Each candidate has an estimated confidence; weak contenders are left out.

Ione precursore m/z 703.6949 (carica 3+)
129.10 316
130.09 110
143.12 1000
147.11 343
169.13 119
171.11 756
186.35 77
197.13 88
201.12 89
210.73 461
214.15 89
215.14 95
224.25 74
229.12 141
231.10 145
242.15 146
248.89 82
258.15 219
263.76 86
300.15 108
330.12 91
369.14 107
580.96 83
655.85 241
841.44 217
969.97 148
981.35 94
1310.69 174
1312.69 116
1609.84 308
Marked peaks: none made
Suggested sequence: unidentified
Measured neutral mass: 2108.063 Da

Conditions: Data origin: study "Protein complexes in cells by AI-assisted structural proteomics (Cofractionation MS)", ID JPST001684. Species: Bacillus subtilis subsp. subtilis str. 168. Cleavage enzyme: trypsin. Source instrument: Q Exactive.